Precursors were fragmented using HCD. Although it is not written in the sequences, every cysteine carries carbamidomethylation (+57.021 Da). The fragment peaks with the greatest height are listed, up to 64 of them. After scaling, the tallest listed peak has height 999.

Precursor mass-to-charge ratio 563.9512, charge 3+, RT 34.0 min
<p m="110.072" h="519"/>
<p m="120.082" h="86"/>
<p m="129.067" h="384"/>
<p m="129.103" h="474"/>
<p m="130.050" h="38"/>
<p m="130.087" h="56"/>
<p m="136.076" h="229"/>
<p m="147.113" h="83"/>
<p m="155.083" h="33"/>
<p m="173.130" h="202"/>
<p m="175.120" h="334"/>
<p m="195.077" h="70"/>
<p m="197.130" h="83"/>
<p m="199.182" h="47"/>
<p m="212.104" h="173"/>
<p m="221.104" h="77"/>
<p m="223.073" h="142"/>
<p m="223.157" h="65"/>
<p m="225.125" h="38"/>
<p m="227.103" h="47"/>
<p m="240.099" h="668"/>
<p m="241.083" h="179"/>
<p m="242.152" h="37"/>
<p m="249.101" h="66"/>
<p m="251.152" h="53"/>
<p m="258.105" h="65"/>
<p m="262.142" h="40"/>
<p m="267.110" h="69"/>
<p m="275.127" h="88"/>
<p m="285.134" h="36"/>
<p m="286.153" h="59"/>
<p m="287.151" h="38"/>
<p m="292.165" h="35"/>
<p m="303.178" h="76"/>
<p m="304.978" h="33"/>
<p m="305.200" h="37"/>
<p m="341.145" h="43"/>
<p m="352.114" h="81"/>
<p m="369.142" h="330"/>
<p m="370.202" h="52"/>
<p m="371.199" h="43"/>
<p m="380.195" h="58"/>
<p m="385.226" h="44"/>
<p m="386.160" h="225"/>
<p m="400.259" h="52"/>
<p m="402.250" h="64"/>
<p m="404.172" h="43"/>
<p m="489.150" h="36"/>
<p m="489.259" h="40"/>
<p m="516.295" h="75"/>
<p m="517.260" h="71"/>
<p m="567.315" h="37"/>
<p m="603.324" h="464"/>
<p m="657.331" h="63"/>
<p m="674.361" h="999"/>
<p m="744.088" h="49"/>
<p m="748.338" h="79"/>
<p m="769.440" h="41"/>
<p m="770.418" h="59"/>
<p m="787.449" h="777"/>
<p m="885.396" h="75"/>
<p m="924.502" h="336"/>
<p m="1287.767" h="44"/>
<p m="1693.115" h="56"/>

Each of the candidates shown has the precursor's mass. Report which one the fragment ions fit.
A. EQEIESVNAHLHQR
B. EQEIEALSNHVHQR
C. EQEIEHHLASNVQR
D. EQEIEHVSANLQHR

The answer is C, EQEIEHHLASNVQR.

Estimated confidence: 99%
Matched peaks: 110.072 imm. H, 175.120 y1, 223.157 HL-CO internal, 240.099 b2-H2O, 241.083 b2-NH3, 249.101 EH-H2O internal, 251.152 HL internal, 258.105 b2, 267.110 EH internal, 275.127 HH internal, 286.153 y2-NH3, 303.178 y2, 369.142 b3-H2O, 380.195 IEH internal, 385.226 y3-NH3, 386.160 EHH-H2O internal, 402.250 y3, 404.172 EHH internal, 516.295 y4, 603.324 y5, 657.331 y6-NH3, 674.361 y6, 748.338 b6-H2O, 769.440 y7-H2O, 770.418 y7-NH3, 787.449 y7, 885.396 b7-H2O, 924.502 y8